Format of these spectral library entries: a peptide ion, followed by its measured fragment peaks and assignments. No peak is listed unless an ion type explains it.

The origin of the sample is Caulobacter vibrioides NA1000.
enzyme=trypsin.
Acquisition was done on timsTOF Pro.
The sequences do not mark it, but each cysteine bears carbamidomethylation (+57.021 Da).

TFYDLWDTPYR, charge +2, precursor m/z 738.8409
221.126 7 a2+
279.099 3 internal YD
392.181 3 internal YDL
412.184 11 b3+
435.235 27 y3+
475.739 4 y7++
527.211 15 b4+
536.282 12 y4+
634.283 4 y5-NH3+
640.300 11 b5+
651.310 49 y5+
729.841 5 precursor-H2O++
837.390 100 y6+
950.473 5 y7+
1065.499 16 y8+
1228.567 35 y9+
Confidence: very high, 99%

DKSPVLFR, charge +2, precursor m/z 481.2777
226.117 4 b2-H2O+
244.129 8 b2+
266.149 3 internal SPV-H2O
284.159 2 internal SPV
313.149 6 b3-H2O+
316.200 3 y5++
331.164 9 b3+
397.243 2 internal SPVL
418.248 7 y3-NH3+
428.207 4 b4+
435.270 9 y3+
534.339 8 y4+
631.393 86 y5+
718.422 100 y6+
846.528 6 y7+
Confidence: very high, 99%

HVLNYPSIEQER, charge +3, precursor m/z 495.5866
237.133 15 b2+
304.161 5 y2+
350.217 8 b3+
429.723 6 y7++
432.218 7 y3+
464.261 33 b4+
543.251 9 y4-H2O+
561.260 100 y4+
627.326 57 b5+
674.348 51 y5+
761.379 77 y6+
793.393 16 b7-H2O+
811.418 8 b7+
840.420 25 y7-H2O+
858.437 45 y7+
Confidence: very high, 99%